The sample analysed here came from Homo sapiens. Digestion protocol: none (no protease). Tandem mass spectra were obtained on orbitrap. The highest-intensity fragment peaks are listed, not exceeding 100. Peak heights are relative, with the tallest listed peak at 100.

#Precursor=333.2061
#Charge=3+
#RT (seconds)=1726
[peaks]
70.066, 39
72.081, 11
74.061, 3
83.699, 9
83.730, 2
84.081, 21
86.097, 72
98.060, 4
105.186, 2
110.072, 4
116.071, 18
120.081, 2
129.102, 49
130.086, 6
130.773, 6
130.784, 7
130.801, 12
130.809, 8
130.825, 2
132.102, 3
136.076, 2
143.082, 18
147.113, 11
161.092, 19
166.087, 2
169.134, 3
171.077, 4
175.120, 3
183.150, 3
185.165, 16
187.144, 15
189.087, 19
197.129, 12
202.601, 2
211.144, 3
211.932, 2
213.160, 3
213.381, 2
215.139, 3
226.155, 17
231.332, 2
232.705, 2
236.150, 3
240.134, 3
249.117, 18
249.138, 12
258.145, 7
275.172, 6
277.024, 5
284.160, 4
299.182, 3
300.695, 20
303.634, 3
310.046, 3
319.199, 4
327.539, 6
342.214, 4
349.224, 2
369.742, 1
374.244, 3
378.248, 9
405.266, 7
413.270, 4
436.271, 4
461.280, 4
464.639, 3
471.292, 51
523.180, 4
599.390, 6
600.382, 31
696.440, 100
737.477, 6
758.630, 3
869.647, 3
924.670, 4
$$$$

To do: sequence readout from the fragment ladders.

Precursor neutral mass is 996.596 Da (m/z 333.2061, charge state 3+).

y-ion ladder, read starting at the C-terminus, from H2O plus a proton (19.018):
y1 147.113: +128.095 = K
y2 275.172: +128.059 = Q
y3 374.244: +99.072 = V
y4 471.292: +97.048 = P
y5 599.390: +128.098 = K
y6 696.440: +97.050 = P
Remainder from the last y ion to MH+: 301.16 = a gap (residues unknown)

Together the steps give (301.16 Da)PKPVQK, with each open stretch written as its mass.

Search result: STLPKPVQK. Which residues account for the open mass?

301.16 = STL (calculated 301.164)
Total: 996.597 Da calculated, 996.596 Da from the precursor.

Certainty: 0.99
Peaks accounted for:
  147.113 y1
  74.061 y1^2
  275.172 y2
  374.244 y3
  471.292 y4
  236.150 y4^2
  599.390 y5
  696.440 y6
  405.266 y7^2
  189.087 b2
  129.102 y1-H2O
  130.086 y1-NH3
  258.145 y2-NH3
  171.077 b2-H2O
  284.160 b3-H2O
  161.092 a2
  169.134 PV-CO internal
  183.150 LP-CO internal
  187.144 TL-CO internal
  197.129 PV internal
  211.144 LP internal
  215.139 TL internal
  226.155 PK internal
  70.066 Imm-P
  72.081 Imm-V
  84.081 Imm-K-NH3
  86.097 Imm-L/I